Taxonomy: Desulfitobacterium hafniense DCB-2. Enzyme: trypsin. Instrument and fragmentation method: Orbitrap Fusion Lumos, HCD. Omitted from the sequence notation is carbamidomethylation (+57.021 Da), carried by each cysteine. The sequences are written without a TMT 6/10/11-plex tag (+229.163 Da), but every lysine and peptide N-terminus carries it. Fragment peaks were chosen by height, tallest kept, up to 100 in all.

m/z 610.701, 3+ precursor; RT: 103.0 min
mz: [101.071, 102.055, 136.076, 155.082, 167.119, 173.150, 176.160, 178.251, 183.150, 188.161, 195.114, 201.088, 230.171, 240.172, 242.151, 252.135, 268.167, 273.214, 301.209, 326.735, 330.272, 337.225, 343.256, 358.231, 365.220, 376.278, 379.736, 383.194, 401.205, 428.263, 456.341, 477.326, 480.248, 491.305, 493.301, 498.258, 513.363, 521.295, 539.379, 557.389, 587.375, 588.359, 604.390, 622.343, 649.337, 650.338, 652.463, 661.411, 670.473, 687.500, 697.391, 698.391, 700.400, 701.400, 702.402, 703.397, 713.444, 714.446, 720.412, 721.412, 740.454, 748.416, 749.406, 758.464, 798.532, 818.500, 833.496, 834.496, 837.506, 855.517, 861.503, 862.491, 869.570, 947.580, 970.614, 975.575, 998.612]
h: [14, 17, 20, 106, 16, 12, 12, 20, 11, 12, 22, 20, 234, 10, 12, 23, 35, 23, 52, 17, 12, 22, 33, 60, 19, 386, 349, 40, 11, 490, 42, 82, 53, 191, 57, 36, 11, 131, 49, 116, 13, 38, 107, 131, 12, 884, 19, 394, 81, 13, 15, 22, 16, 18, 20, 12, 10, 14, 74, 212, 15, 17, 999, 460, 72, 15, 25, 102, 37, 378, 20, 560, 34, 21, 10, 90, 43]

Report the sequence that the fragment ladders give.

The neutral mass of the precursor (m/z 610.701, 3+) is 1829.081 Da.

y ladder, read from the C-terminal end, beginning with water plus a proton (19.018):
y1 376.278: +357.260 = K(+229.16)
y2 491.305: +115.027 = D
y3 604.390: +113.085 = L/I
y4 661.411: +57.021 = G
y5 758.464: +97.053 = P
y6 855.517: +97.053 = P
From the last y ion to the intact peptide (MH+): 974.57 = unidentified residues

We read the b series from the N-terminus, starting from a proton (1.007):
b1 301.209: +300.202 = A with the terminal +229.16
b2 358.231: +57.022 = G
b3 521.295: +163.064 = Y
b4 650.338: +129.043 = E
b5 749.406: +99.068 = V
b6 862.491: +113.085 = L/I
b7 975.575: +113.084 = L/I

Sequence matched: AGYEVIIPPGLDK (theoretical mass 1829.070 Da). The steps do not tell L from I, so the letters chosen there are not shown by the ladders.

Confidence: 99%
Ions assigned: 376.28 is y(1) | 491.31 is y(2) | 604.39 is y(3) | 661.41 is y(4) | 758.46 is y(5) | 379.74 is y(5)++ | 855.52 is y(6) | 428.26 is y(6)++ | 301.21 is b(1) | 358.23 is b(2) | 521.30 is b(3) | 650.34 is b(4) | 749.41 is b(5) | 862.49 is b(6) | 975.58 is b(7) | 740.45 is y(5)-H2O | 837.51 is y(6)-H2O | 273.21 is a(1) | 493.30 is a(3) | 622.34 is a(4) | 721.41 is a(5) | 834.50 is a(6) | 947.58 is a(7) | 155.08 is int(PG) | 167.12 is int(PP-CO) | 195.11 is int(PP) | 252.14 is int(PPG) | 268.17 is int(PGL) | 365.22 is int(IPPG) | 383.19 is int(PGLD) | 480.25 is int(PPGLD) | 102.06 is immonium E | 136.08 is immonium Y | 230.17 is cleaved tag